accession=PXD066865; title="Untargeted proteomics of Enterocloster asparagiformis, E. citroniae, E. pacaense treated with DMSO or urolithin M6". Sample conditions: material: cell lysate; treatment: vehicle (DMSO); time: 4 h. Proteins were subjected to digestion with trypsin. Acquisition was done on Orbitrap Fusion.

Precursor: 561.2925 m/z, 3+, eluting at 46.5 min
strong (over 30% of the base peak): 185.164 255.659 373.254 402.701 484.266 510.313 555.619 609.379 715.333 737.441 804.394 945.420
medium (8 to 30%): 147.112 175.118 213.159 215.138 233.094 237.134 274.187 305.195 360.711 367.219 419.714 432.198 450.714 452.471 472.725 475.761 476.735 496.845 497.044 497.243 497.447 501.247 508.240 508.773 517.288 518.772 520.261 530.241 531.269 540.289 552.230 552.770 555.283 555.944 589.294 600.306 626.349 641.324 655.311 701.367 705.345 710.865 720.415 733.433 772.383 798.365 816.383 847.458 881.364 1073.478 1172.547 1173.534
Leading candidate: NRETVDTEQVHVVR
Confidence: 99%
Mods: none
Formula: C69H116N24O25
Share of listed intensity explained: 50%
Bond coverage: 9 of 13
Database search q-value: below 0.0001
Protein: DNA topoisomerase (ATP-hydrolyzing) (CLOSTASPAR_02673, C0D091)
Protein's organism: [Clostridium] asparagiforme
Neutral mass: 1680.856 Da
Residues whose order the peaks leave open: N1-V5
Fragment annotation:
* 175.118 = y1
* 274.187 = y2
* 373.254 = y3
* 510.313 = y4
* 255.659 = y4++
* 609.379 = y5
* 305.195 = y5++
* 737.441 = y6
* 484.266 = y8++
* 600.306 = b5
* 715.333 = b6
* 816.383 = b7
* 945.420 = b8
* 1073.478 = b9
* 1172.547 = b10
* 655.311 = b11++
* 720.415 = y6-NH3
* 360.711 = y6-NH3++
* 798.365 = b7-H2O
* 555.283 = precursor-H2O+++
* 555.619 = precursor-NH3+++
* 237.134 = VH internal